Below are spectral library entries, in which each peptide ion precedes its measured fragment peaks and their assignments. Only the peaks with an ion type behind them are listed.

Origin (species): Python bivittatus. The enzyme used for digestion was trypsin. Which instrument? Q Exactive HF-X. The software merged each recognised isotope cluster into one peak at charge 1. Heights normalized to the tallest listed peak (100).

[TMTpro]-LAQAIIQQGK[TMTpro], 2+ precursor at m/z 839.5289
305.214 = 25 (tag ion)
390.304 = 12 (a1)
418.299 = 36 (b1)
451.320 = 31 (y1)
489.336 = 16 (b2)
508.342 = 24 (y2)
617.394 = 22 (b3)
619.373 = 7 (y3-NH3)
636.400 = 15 (y3)
660.437 = 4 (a4)
688.432 = 35 (b4)
746.449 = 3 (y4-H2O)
747.431 = 8 (y4-NH3)
764.459 = 21 (y4)
773.519 = 4 (a5)
801.516 = 37 (b5)
877.543 = 22 (y5)
914.600 = 23 (b6)
990.627 = 10 (y6)
1042.658 = 10 (b7)
1061.664 = 9 (y7)
1170.715 = 7 (b8)
1189.722 = 6 (y8)
1260.759 = 11 (y9)
1678.049 = 100 (p)
P(correct): 99%

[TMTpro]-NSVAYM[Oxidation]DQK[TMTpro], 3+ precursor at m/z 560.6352
136.076 = 88 (imm Y)
207.113 = 5 (int(AY-CO))
235.108 = 4 (int(AY))
263.070 = 9 (int(M[Oxidation]D))
305.214 = 17 (tag ion)
311.106 = 5 (int(YM[Oxidation]))
338.701 = 4 (y3-H2O++)
419.257 = 12 (b1)
426.133 = 5 (int(YM[Oxidation]D))
451.320 = 59 (y1)
478.294 = 6 (a2)
488.279 = 9 (b2-H2O)
506.291 = 49 (b2)
562.352 = 22 (y2-NH3)
577.363 = 19 (a3)
579.379 = 20 (y2)
587.349 = 8 (b3-H2O)
605.358 = 58 (b3)
648.399 = 7 (a4)
659.368 = 4 (b4-NH3)
676.395 = 100 (b4)
694.406 = 32 (y3)
777.443 = 11 (y4-CH4SO)
811.463 = 7 (a5)
839.458 = 19 (b5)
940.506 = 8 (y5-CH4SO)
P(correct): 99%

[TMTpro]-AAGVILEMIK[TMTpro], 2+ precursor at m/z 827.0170
305.214 = 30 (tag ion)
348.257 = 8 (a1)
376.251 = 39 (b1)
447.289 = 22 (b2)
451.320 = 100 (y1)
564.404 = 26 (y2)
575.384 = 17 (a4)
603.379 = 60 (b4)
695.444 = 33 (y3)
716.463 = 56 (b5)
824.488 = 9 (y4)
829.546 = 30 (b6)
937.571 = 10 (y5)
958.589 = 20 (b7)
1089.629 = 34 (b8)
P(correct): 99%

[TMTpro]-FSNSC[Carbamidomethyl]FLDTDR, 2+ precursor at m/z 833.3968
112.087 = 3 (imm R-NH3)
120.081 = 7 (imm F)
158.092 = 4 (y1-NH3)
175.119 = 45 (y1)
273.119 = 3 (y2-NH3)
290.146 = 2 (y2)
305.214 = 8 (tag ion)
374.167 = 3 (y3-NH3)
391.193 = 51 (y3)
424.288 = 6 (a1)
452.283 = 12 (b1)
489.194 = 3 (y4-NH3)
506.220 = 5 (y4)
539.315 = 3 (b2)
653.358 = 5 (b3)
740.390 = 4 (b4)
766.374 = 3 (y6)
872.426 = 2 (a5)
900.421 = 7 (b5)
1013.436 = 5 (y8)
1019.494 = 3 (a6)
1047.489 = 7 (b6)
1127.478 = 3 (y9)
1160.572 = 4 (b7)
1214.511 = 13 (y10)
1275.599 = 10 (b8)
1665.785 = 100 (p)
P(correct): 99%